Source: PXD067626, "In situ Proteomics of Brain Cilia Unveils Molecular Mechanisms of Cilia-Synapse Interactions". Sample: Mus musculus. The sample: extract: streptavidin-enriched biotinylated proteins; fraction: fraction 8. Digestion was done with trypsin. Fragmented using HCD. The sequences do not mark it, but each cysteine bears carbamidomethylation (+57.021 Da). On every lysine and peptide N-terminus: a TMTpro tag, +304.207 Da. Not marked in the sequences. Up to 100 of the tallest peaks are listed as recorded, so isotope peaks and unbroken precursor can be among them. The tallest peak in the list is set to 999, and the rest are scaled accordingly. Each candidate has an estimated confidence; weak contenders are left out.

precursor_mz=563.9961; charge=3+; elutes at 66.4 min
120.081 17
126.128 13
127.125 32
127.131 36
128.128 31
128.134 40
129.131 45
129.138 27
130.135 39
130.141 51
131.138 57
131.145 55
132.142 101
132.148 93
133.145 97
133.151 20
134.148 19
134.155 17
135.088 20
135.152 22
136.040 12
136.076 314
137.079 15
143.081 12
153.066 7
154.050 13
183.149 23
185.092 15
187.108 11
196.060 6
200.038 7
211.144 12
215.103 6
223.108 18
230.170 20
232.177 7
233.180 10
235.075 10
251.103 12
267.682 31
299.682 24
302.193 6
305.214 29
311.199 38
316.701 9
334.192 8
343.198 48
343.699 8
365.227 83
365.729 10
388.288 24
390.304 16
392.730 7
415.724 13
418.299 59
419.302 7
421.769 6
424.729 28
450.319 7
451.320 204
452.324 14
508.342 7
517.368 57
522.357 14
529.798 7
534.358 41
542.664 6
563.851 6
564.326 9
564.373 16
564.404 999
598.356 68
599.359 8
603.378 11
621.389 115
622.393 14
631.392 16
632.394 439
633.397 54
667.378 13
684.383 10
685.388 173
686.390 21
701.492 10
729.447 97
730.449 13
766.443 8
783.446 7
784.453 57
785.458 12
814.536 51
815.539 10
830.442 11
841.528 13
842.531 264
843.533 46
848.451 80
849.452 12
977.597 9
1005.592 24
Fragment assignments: y1 at 451.320 | y2 at 598.356 | y2^2 at 299.682 | y3 at 685.388 | y3^2 at 343.198 | y4 at 848.451 | y4^2 at 424.729 | y6^2 at 529.798 | b1 at 418.299 | b2 at 517.368 | b3 at 632.394 | b4 at 729.447 | b5 at 842.531 | b6 at 1005.592 | y2-64 at 534.358 | y2-64^2 at 267.682 | y3-64 at 621.389 | y3-18 at 667.378 | y3-64^2 at 311.199 | y3-18^2 at 334.192 | y4-64 at 784.453 | y4-18 at 830.442 | y4-64^2 at 392.730 | y4-18^2 at 415.724 | a1 at 390.304 | a5 at 814.536 | a6 at 977.597 | parent-64^3 at 542.664 | internal PL-28 at 183.149 | internal VD-28 at 187.108 | internal PL at 211.144 | internal VD at 215.103 | internal YS-28 at 223.108 | internal SM[Oxidation] at 235.075 | internal YS at 251.103 | immonium Y at 136.076 | intact tag at 305.214 | reporter at 126.128 | reporter at 127.125 | reporter at 127.131 | reporter at 128.128 | reporter at 128.134 | reporter at 129.131 | reporter at 129.138 | reporter at 130.135 | reporter at 130.141 | reporter at 131.138 | reporter at 131.145 | reporter at 132.142 | reporter at 132.148 | reporter at 133.145 | reporter at 133.151 | reporter at 134.148 | reporter at 134.155 | reporter at 135.152 | immonium Y M+1 at 137.079 | y3^2 M+1 at 343.699 | b1 M+1 at 419.302 | y1 M+1 at 452.324 | y2 M+1 at 599.359 | y3-64 M+1 at 622.393 | b3 M+1 at 633.397 | y3 M+1 at 686.390 | b4 M+1 at 730.449 | y4-64 M+1 at 785.458 | a5 M+1 at 815.539 | b5 M+1 at 843.533 | y4 M+1 at 849.452
Best hit: LVDPLYSM[Oxidation]K, 99%
Modified residues: oxidation on M8; Elemental formula: C65[13C]14H130N12[15N]4O21S; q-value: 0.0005; Order not fixed by the main ion series: none